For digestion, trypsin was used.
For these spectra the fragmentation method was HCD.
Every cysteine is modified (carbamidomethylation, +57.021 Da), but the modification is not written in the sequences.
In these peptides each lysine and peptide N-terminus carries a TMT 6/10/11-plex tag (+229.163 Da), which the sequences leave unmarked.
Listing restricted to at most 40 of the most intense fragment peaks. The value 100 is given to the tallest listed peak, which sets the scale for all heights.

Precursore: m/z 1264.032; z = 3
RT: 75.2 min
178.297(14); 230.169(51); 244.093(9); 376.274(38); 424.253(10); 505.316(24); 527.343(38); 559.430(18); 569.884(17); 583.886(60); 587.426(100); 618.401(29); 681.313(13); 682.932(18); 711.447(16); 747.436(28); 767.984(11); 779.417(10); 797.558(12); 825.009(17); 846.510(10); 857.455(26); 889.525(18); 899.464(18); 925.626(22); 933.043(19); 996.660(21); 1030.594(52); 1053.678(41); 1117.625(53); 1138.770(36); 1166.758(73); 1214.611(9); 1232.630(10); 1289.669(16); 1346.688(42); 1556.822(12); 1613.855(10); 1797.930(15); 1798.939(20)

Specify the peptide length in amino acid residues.
Length: 31 residues.

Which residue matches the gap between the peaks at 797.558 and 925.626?
The observed gap, 128.068, agrees with the residue mass of glutamine (Q), 128.059.

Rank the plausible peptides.
KPLQAGLPTGLNESQPSGPLGGDSPSVELEK
Assignment confidence: 0.99

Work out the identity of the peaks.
{"376.274": "y1", "505.316": "y2", "618.401": "y3", "747.436": "y4", "846.510": "y5", "1030.594": "y7", "1117.625": "y8", "1289.669": "y10", "1346.688": "y11", "1556.822": "y13", "1613.855": "y14", "1797.930": "y16", "899.464": "y16^2+", "587.426": "b1", "797.558": "b3", "925.626": "b4", "996.660": "b5", "1053.678": "b6", "527.343": "b6^2+", "1166.758": "b7", "583.886": "b7^2+", "682.932": "b9^2+", "711.447": "b10^2+", "767.984": "b11^2+", "825.009": "b12^2+", "889.525": "b13^2+", "933.043": "b14^2+", "559.430": "a1", "1138.770": "a7", "244.093": "int(NE)", "230.169": "cleaved tag", "1798.939": "y16 13C"}

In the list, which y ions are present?
y1, y2, y3, y4, y5, y7, y8, y10, y11, y13, y14 and y16.